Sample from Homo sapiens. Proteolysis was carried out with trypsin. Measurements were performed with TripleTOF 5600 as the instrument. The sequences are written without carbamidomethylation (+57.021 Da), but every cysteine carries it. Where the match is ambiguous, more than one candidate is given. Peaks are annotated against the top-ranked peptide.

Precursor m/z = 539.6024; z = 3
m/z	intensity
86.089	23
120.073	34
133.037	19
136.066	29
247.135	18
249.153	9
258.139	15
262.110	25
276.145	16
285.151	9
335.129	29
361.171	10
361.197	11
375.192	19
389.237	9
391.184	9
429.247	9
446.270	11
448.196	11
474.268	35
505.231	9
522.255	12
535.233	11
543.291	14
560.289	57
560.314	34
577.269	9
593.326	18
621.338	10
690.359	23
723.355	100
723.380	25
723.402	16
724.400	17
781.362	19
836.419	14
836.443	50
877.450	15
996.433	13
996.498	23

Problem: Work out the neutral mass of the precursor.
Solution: Take the m/z, subtract 1.00728, multiply what remains by 3, and you get 1615.785 Da.

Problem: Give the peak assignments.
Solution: y3 +IEK at 389.24 | y5 +GN at 560.31 | y6 +Y at 723.36 | y7 +L at 836.44 | y8 +C at 996.50 | b4 at 474.27 | b5 +F at 621.34 | b6 +C at 781.36 | y2-H2O at 258.14 | a4 at 446.27 | internal-NLFC at 535.23

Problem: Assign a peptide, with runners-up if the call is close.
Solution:
1. VFNLFCLYGNIEK 99%